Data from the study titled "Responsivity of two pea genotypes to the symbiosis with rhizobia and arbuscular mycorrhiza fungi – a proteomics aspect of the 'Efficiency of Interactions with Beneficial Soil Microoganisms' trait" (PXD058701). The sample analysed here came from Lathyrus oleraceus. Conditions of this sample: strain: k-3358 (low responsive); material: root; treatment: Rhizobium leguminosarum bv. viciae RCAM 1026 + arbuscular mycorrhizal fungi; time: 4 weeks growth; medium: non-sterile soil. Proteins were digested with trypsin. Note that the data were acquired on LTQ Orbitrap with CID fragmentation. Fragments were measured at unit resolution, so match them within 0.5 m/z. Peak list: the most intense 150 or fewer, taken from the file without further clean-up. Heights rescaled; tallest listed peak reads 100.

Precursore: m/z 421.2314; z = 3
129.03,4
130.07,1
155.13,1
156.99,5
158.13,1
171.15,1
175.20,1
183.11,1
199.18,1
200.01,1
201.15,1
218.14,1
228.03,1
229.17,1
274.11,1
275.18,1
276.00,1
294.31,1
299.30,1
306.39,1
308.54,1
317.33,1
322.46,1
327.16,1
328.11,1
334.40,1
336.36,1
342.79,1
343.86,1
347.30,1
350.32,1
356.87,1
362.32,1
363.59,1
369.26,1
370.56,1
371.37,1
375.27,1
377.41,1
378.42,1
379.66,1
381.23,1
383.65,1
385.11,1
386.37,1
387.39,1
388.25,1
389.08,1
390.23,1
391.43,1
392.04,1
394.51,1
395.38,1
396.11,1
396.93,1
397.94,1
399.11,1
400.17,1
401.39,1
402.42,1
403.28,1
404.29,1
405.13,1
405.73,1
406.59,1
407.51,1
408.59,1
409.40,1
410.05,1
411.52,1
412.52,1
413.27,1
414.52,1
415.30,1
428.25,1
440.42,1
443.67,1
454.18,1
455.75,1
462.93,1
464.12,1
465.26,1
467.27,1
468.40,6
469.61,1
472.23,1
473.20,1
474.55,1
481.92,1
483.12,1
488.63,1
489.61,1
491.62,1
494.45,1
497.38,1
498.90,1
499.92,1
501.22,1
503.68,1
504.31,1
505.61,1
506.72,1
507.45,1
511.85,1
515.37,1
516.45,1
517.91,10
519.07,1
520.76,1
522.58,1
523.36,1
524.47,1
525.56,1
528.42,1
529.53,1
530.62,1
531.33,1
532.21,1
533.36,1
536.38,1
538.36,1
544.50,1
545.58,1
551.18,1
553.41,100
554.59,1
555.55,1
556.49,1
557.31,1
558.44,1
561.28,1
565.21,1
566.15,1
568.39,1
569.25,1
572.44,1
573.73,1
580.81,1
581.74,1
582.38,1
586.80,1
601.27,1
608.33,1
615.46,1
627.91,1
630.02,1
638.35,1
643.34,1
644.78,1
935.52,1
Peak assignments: 468.40 [y8++] | 517.91 [y9++ +V] | 553.41 [y10++ +A] | 156.99 [b2 +GV]
Possible peptides:
1) GVAVSSVEETRK [strong, 90%]
Mods: none; Monoisotopic mass: 1260.6674 Da; Matched intensity: 75%; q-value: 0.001; Protein match: Succinate--CoA ligase [ADP-forming] subunit beta, mitochondrial (KIW84_061735, A0A9D4W4K5); Position in protein: 49-60; Species: Pisum sativum; Observed mass: 1260.672 Da; Order taken from the database: G1-V2, S5-K12